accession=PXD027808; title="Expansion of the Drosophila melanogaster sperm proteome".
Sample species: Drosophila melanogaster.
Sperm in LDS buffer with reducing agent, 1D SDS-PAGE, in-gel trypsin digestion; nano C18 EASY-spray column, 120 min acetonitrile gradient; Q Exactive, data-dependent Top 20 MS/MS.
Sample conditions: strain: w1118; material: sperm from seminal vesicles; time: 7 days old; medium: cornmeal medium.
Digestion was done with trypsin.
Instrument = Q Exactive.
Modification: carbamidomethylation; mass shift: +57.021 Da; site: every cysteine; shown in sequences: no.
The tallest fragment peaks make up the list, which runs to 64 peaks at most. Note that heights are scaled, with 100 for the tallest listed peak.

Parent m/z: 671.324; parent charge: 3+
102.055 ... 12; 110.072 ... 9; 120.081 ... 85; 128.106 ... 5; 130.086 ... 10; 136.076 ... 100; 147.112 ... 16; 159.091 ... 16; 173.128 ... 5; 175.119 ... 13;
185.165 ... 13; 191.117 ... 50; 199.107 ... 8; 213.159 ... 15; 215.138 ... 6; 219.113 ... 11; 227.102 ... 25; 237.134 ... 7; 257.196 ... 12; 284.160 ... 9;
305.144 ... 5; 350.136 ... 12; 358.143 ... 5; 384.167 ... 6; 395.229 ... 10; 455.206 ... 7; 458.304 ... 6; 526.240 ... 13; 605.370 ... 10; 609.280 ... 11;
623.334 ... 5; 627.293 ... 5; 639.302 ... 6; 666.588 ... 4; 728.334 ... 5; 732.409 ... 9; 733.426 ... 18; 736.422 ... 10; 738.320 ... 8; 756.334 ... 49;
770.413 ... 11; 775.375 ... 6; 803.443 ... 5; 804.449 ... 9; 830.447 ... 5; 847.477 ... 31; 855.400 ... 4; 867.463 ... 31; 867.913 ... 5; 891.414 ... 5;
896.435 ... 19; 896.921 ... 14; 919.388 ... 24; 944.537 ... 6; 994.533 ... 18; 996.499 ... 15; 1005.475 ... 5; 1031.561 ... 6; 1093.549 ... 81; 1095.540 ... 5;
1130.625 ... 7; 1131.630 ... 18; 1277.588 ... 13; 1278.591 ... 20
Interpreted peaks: 147.112 y1 +K | 395.229 y3 +FT | 623.334 y5 +EV | 736.422 y6 +L | 867.463 y7 +M | 996.499 y8 +E | 1093.549 y9 +P | 237.134 b2 +HV | 384.167 b3 +M(ox) | 455.206 b4 +A | 526.240 b5 +A | 627.293 b6 +T | 756.334 b7 +E | 919.388 b8 +Y | 130.086 y1-NH3 | 609.280 b6-H2O | 305.144 b6-H2O++ | 738.320 b7-H2O | 855.400 b8-CH4SO | 728.334 a7 | 199.107 int PE-CO | 227.102 int PE | 358.143 int PEM | 102.055 imm E | 110.072 imm H | 120.081 imm F | 136.076 imm Y
Assignment: HVM(ox)AATEYPEMLEVFTK
Confidence: firm
Also possible: none in contention
Species: Drosophila melanogaster
Measured neutral mass: 2010.950 Da